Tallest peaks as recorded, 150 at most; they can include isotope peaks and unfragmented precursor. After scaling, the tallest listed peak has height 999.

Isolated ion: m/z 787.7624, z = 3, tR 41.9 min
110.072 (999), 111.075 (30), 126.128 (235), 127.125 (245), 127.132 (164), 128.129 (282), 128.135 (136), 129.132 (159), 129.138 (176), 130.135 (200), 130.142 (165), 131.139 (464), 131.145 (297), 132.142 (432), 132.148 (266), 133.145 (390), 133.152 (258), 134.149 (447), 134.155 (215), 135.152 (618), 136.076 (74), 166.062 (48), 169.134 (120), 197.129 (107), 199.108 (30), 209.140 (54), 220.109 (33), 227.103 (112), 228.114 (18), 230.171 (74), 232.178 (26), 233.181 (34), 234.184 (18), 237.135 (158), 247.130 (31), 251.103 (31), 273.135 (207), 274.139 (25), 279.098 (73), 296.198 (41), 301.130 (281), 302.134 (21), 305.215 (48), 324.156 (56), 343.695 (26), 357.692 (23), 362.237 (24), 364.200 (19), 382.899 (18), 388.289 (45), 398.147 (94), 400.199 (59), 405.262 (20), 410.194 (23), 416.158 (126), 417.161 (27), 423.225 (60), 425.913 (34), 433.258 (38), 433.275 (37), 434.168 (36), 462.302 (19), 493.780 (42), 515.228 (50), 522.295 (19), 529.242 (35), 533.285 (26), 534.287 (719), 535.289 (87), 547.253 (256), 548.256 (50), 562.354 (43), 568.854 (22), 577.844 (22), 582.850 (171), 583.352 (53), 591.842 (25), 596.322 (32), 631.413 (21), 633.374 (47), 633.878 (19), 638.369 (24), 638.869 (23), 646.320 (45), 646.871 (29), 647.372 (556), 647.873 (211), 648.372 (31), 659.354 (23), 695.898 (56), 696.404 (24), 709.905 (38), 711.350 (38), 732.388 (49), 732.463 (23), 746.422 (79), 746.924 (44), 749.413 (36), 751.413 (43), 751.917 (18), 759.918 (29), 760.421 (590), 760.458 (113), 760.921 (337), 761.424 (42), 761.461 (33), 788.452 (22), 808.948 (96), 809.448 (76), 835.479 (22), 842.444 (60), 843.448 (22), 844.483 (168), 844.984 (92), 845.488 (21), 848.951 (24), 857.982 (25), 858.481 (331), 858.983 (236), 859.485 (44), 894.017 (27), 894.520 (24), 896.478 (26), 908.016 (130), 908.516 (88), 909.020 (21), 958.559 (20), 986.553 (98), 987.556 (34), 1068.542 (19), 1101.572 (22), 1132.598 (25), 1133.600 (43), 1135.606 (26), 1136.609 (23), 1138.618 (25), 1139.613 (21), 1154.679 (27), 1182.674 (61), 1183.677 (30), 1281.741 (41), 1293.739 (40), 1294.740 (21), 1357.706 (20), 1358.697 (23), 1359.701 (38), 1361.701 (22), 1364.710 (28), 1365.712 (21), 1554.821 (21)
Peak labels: immonium H (110.072); immonium H 13C (111.075); tag reporter (126.128); tag reporter (127.125); tag reporter (127.132); tag reporter (128.129); tag reporter (128.135); tag reporter (129.132); tag reporter (129.138); tag reporter (130.135); tag reporter (130.142); tag reporter (131.139); tag reporter (131.145); tag reporter (132.142); tag reporter (132.148); tag reporter (133.145); tag reporter (133.152); tag reporter (134.149); tag reporter (134.155); tag reporter (135.152); immonium Y (136.076); internal-PV-CO (169.134); internal-PV (197.129); internal-PT (199.108); internal-VH-CO (209.140); internal-EP (227.103); internal-VH (237.135); y2 (247.130); internal-YD-CO (251.103); internal-HY-CO (273.135); internal-HY-CO 13C (274.139); internal-YD (279.098); internal-PVV (296.198); internal-HY (301.130); internal-HY 13C (302.134); tag ion (305.215); internal-PEP (324.156); b1 (362.237); internal-VHY (400.199); y3 (410.194); internal-HYD (416.158); internal-HYD 13C (417.161); internal-PEPV (423.225); internal-PVVH (433.258); internal-VHYD (515.228); internal-PEPVV (522.295); y4-H2O (529.242); b3 (534.287); b3 13C (535.289); y4 (547.253); y4 13C (548.256); internal-K(+304.21)E (562.354); b6++ (582.850); b6++ 13C (583.352); internal-PVVHY (596.322); internal-PTK(+304.21) (631.413); b7-H2O++ (638.369); b7-H2O++ 13C (638.869); y5 (646.320); b7++ (647.372); b7++ 13C (647.873); b7++ 13C2 (648.372); internal-PEPVVH (659.354); b8++ (695.898); b8++ 13C (696.404); internal-PVVHYD (711.350); b5 (732.388); b9-H2O++ (751.413); b9-H2O++ 13C (751.917); b9++ (760.421); internal-PTK(+304.21)E (760.458); b9++ 13C (760.921); b9++ 13C2 (761.424); internal-PTK(+304.21)E 13C (761.461); internal-K(+304.21)EPE (788.452); b10++ (808.948); b10++ 13C (809.448); y7 (842.444); y7 13C (843.448); b11++ (858.481); b11++ 13C (858.983); b11++ 13C2 (859.485); b12++ (908.016); b12++ 13C (908.516); b12++ 13C2 (909.020); internal-PTK(+304.21)EPE (986.553); internal-PTK(+304.21)EPE 13C (987.556); y9 (1068.542); b7 (1293.739); b7 13C (1294.740)
ID: (+304.21)-GGDPTK(+304.21)EPEPVVHYDI
Reliability: 0.99
Mods: a TMTpro tag on the N-terminus and a TMTpro tag on K6; Theoretical neutral mass: 2360.2509 Da; Intensity explained: 86%; Protein's organism: Mus musculus; Residues the ladder does not order: G2-D3, P4-T5, D15-I16

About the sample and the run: This sample is of Mus musculus origin. The study examines how protein solubility changes in mouse liver with age, profiling soluble and insoluble (insolubilome) protein fractions. Liver tissue fractions from mice of different ages were TMT 18-plex labelled, pooled and fractionated, so each run holds all conditions. Experimental condition: run type: fraction series; material: liver; fraction: 22. Proteins were digested with trypsin. Spectra were recorded on Orbitrap Exploris 480 using HCD fragmentation.